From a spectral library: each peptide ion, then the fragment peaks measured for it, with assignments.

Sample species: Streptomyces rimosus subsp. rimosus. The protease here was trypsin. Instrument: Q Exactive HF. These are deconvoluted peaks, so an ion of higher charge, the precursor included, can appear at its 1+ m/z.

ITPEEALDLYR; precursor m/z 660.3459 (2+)
BEGIN PEAKS
m=101.072 h=8
m=102.056 h=7 "Imm-E"
m=110.072 h=18
m=120.081 h=21
m=125.071 h=17
m=129.103 h=8
m=130.065 h=6
m=136.076 h=31 "Imm-Y"
m=142.123 h=10
m=147.113 h=8
m=158.093 h=5 "y1-NH3"
m=159.077 h=9
m=159.092 h=24
m=169.134 h=14
m=173.129 h=7
m=175.119 h=40 "y1"
m=185.165 h=13
m=187.144 h=23 "a2"
m=197.129 h=20 "b2-H2O"
m=199.108 h=27
m=201.124 h=10
m=204.135 h=6
m=213.160 h=5
m=215.139 h=16 "b2"
m=221.129 h=40
m=227.103 h=33
m=233.129 h=18
m=249.124 h=7
m=254.150 h=54
m=256.145 h=34
m=261.124 h=8
m=272.160 h=17
m=284.140 h=36
m=356.146 h=13 "internal-PEE"
m=402.234 h=29
m=413.204 h=7
m=427.183 h=7 "internal-PEEA"
m=451.267 h=20 "y3"
m=481.254 h=11
m=512.273 h=10
m=531.290 h=12
m=560.273 h=9
m=566.294 h=16 "y4"
m=630.359 h=18
m=641.320 h=5 "b6"
m=664.327 h=9
m=679.380 h=16 "y5"
m=750.416 h=26 "y6"
m=777.420 h=12
m=787.421 h=99
m=834.448 h=54
m=861.448 h=7 "y7-H2O"
m=864.449 h=9
m=879.458 h=59 "y7"
m=949.476 h=88
m=961.500 h=34
m=973.500 h=7
m=1008.502 h=42 "y8"
m=1048.544 h=36
m=1070.553 h=21
m=1087.545 h=7 "y9-H2O"
m=1105.555 h=100 "y9"
m=1124.556 h=5
m=1124.566 h=6
END PEAKS
ID confidence: confident, 99%

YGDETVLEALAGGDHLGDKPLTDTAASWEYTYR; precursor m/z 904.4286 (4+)
BEGIN PEAKS
m=302.099 h=10 "internal-GDE"
m=312.155 h=8
m=314.172 h=34 "internal-LEA"
m=328.114 h=12 "internal-DET-H2O"
m=336.120 h=55 "b3"
m=346.125 h=10 "internal-DET"
m=385.136 h=13
m=403.146 h=9 "internal-GDET"
m=413.242 h=8 "internal-VLEA"
m=437.168 h=18 "a4"
m=465.165 h=18 "b4"
m=484.207 h=15
m=548.199 h=20 "b5-H2O"
m=566.210 h=11 "b5"
m=602.299 h=29 "y4"
m=647.266 h=18 "b6-H2O"
m=731.337 h=40 "y5"
m=780.362 h=11
m=852.423 h=10
m=864.425 h=9
m=907.426 h=11 "b18^2"
m=917.416 h=45 "y6"
m=984.156 h=9 "y27^3"
m=1004.449 h=86 "y7"
m=1034.519 h=8
m=1046.632 h=9
m=1061.539 h=11
m=1075.486 h=86 "y8"
m=1146.524 h=47 "y9"
m=1149.560 h=12
m=1228.565 h=9
m=1247.573 h=57 "y10"
m=1262.602 h=34 "y23^2"
m=1277.646 h=20
m=1362.599 h=37 "y11"
m=1378.667 h=11
m=1449.704 h=12
m=1463.646 h=50 "y12"
m=1576.719 h=9 "y13"
m=1655.778 h=10 "y14-H2O"
m=1673.783 h=66 "y14"
m=1801.879 h=32 "y15"
m=1954.934 h=11
m=1973.927 h=35 "y17"
m=2087.011 h=16 "y18"
m=2224.073 h=42 "y19"
m=2396.117 h=19 "y21"
m=2435.130 h=16 "y22-H2O"
m=2453.144 h=100 "y22"
m=2506.176 h=14 "y23-H2O"
m=2509.171 h=9
m=2524.176 h=11 "y23"
m=2525.157 h=39
m=2619.248 h=13 "y24-H2O"
m=2637.264 h=63 "y24"
m=2690.315 h=12
m=2708.302 h=82 "y25"
m=2710.463 h=23
m=2713.481 h=16
m=2819.338 h=27 "y26-H2O"
m=2837.345 h=77 "y26"
m=2950.430 h=81 "y27"
m=3048.507 h=10
m=3150.558 h=8 "y29"
END PEAKS
ID confidence: confident, 99%

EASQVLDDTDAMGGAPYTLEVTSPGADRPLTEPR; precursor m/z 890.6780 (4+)
BEGIN PEAKS
m=261.124 h=4 "internal-PY"
m=272.173 h=17 "y2"
m=296.197 h=2
m=314.207 h=4
m=344.160 h=3 "internal-PYT-H2O"
m=362.170 h=4 "internal-PYT"
m=395.267 h=3
m=398.167 h=4 "b4-H2O"
m=416.178 h=2 "b4"
m=497.236 h=5 "b5-H2O"
m=515.248 h=5 "b5"
m=526.362 h=2
m=529.275 h=17
m=604.302 h=2 "internal-PYTLE"
m=628.330 h=2 "b6"
m=712.400 h=3 "y6"
m=731.328 h=7
m=749.395 h=2
m=783.038 h=2
m=830.406 h=5
m=845.451 h=2
m=868.505 h=5 "y7"
m=928.514 h=10
m=959.442 h=4 "b9"
m=973.510 h=2
m=999.552 h=4
m=1041.022 h=2
m=1046.481 h=7
m=1070.588 h=6
m=1074.463 h=4 "b10"
m=1100.552 h=3
m=1127.485 h=4 "b11-H2O"
m=1136.579 h=4
m=1145.498 h=8 "b11"
m=1157.573 h=13
m=1169.651 h=3
m=1186.568 h=10
m=1191.613 h=3 "y11-NH3"
m=1208.113 h=3 "y23^2"
m=1208.615 h=6 "y23^2+i"
m=1208.641 h=6 "y11"
m=1256.638 h=9
m=1295.674 h=5 "y12"
m=1369.729 h=6
m=1396.723 h=14 "y13"
m=1495.791 h=14 "y14"
m=1515.728 h=4
m=1606.817 h=2 "y15-H2O"
m=1624.832 h=24 "y15"
m=1737.920 h=17 "y16"
m=1779.962 h=18
m=1781.909 h=13
m=1816.868 h=5
m=1838.965 h=26 "y17"
m=2002.033 h=10 "y18"
m=2055.048 h=3
m=2081.070 h=5 "y19-H2O"
m=2099.082 h=100 "y19"
m=2126.170 h=4
m=2170.118 h=3 "y20"
m=2227.136 h=10 "y21"
m=2248.076 h=13
m=2284.162 h=34 "y22"
m=2345.123 h=38
END PEAKS
ID confidence: confident, 99%

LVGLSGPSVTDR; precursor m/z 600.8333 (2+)
BEGIN PEAKS
m=84.045 h=3
m=84.082 h=8
m=86.097 h=45 "Imm-L/I"
m=101.072 h=3
m=102.056 h=4
m=110.072 h=9
m=120.081 h=3
m=129.103 h=32
m=130.087 h=3
m=136.076 h=3
m=141.103 h=4
m=143.118 h=5 "internal-GL-CO"
m=147.113 h=12
m=169.098 h=4
m=171.114 h=4 "internal-GL"
m=175.120 h=21 "y1"
m=185.165 h=49 "a2"
m=187.072 h=4
m=199.108 h=3
m=201.106 h=4
m=213.160 h=26 "b2"
m=226.119 h=3
m=227.104 h=12
m=229.101 h=6
m=240.135 h=4 "internal-GLS-H2O"
m=245.114 h=4
m=258.146 h=4 "internal-GLS"
m=270.182 h=20 "b3"
m=272.172 h=4
m=274.188 h=5
m=276.157 h=4
m=317.193 h=4
m=340.163 h=7
m=341.167 h=7
m=355.199 h=5 "internal-LSGP"
m=355.271 h=3
m=373.210 h=100
m=391.196 h=4 "y3"
m=426.254 h=6
m=432.267 h=5
m=437.225 h=7
m=454.252 h=6
m=472.261 h=3
m=489.243 h=4
m=490.265 h=3 "y4"
m=504.250 h=7
m=513.287 h=3
m=544.792 h=5
m=582.346 h=4
m=583.341 h=5
m=645.334 h=8
m=674.350 h=15 "y6"
m=728.472 h=5
m=731.370 h=20 "y7"
m=775.415 h=3
m=776.374 h=5
m=818.403 h=38 "y8"
m=831.438 h=5
m=890.417 h=9
m=931.485 h=4 "y9"
m=960.483 h=17
m=988.504 h=56 "y10"
m=1087.577 h=3 "y11"
m=1200.598 h=19
END PEAKS
ID confidence: confident, 99%

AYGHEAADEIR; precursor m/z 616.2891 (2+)
BEGIN PEAKS
m=86.097 h=10 "Imm-L/I"
m=110.072 h=45 "Imm-H"
m=115.087 h=10 "internal-AA-CO"
m=129.103 h=4
m=136.076 h=23 "Imm-Y"
m=136.087 h=4
m=143.082 h=8 "internal-AA"
m=158.093 h=9 "y1-NH3"
m=164.082 h=8
m=167.093 h=24 "internal-GH-CO"
m=175.120 h=46 "y1"
m=178.062 h=8
m=195.088 h=33 "internal-GH"
m=207.114 h=33 "a2"
m=217.082 h=5
m=235.108 h=10 "b2"
m=239.116 h=3 "internal-HE-CO"
m=244.168 h=4
m=249.099 h=4 "internal-HE-H2O"
m=258.109 h=6 "internal-AAD"
m=267.110 h=13 "internal-HE"
m=271.177 h=7 "y2-NH3"
m=288.204 h=52 "y2"
m=324.131 h=15 "internal-GHE"
m=326.184 h=6
m=329.185 h=4
m=330.157 h=3
m=340.145 h=3
m=358.154 h=8 "internal-YGH"
m=373.259 h=3
m=385.220 h=10
m=395.168 h=6 "internal-GHEA"
m=401.195 h=22 "a4"
m=402.250 h=7
m=417.247 h=26 "y3"
m=429.190 h=17 "b4"
m=490.232 h=3 "y9-H2O^2"
m=530.239 h=7 "a5"
m=532.276 h=8 "y4"
m=558.232 h=15 "b5"
m=572.352 h=13
m=598.373 h=4
m=599.359 h=9
m=603.312 h=24 "y5"
m=629.271 h=7 "b6"
m=642.363 h=4
m=674.349 h=75 "y6"
m=685.365 h=14
m=686.368 h=21
m=756.406 h=4
m=757.406 h=10
m=785.378 h=14 "y7-H2O"
m=803.392 h=100 "y7"
m=815.332 h=6 "b8"
m=871.431 h=3
m=872.433 h=4
m=904.431 h=5
m=940.451 h=74 "y8"
m=944.382 h=5 "b9"
m=962.436 h=20
m=997.474 h=83 "y9"
m=1160.538 h=18 "y10"
m=1196.537 h=7
m=1213.556 h=8
END PEAKS
ID confidence: confident, 99%

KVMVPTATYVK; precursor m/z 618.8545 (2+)
BEGIN PEAKS
m=86.097 h=80
m=101.072 h=8
m=101.108 h=10 "a1"
m=102.056 h=28
m=105.067 h=6
m=110.072 h=18
m=115.087 h=9
m=129.103 h=100 "y1-H2O"
m=130.087 h=11 "y1-NH3"
m=136.076 h=14 "Imm-Y"
m=143.118 h=23
m=147.113 h=23 "y1"
m=171.113 h=46
m=175.120 h=19
m=183.150 h=21
m=185.166 h=6
m=186.088 h=18
m=187.073 h=10
m=200.176 h=6 "a2"
m=211.145 h=6 "b2-NH3"
m=215.122 h=6
m=226.119 h=23
m=228.172 h=7 "b2"
m=231.062 h=12
m=231.116 h=8
m=242.151 h=8
m=248.162 h=9
m=272.161 h=6
m=300.157 h=9
m=337.153 h=12
m=344.146 h=14
m=353.184 h=7
m=359.214 h=5 "b3"
m=371.194 h=6 "internal-PTAT"
m=402.215 h=14
m=409.247 h=5 "y3"
m=430.288 h=10 "a4"
m=433.242 h=26
m=458.286 h=7 "b4"
m=467.737 h=7
m=468.240 h=19
m=510.297 h=6 "y4"
m=516.251 h=15
m=534.257 h=10 "internal-PTATY"
m=562.287 h=7
m=563.290 h=12
m=601.323 h=11
m=633.329 h=10 "internal-PTATYV"
m=709.353 h=11
m=710.357 h=40
m=779.433 h=73 "y7"
m=797.411 h=7
m=806.391 h=11
m=821.391 h=12
m=839.420 h=9
m=878.509 h=13 "y8"
m=919.446 h=13
m=934.468 h=5
m=935.469 h=17
m=936.472 h=90
m=1009.544 h=35 "y9"
m=1108.612 h=12 "y10"
m=1121.538 h=8
m=1199.613 h=22
END PEAKS
ID confidence: confident, 99%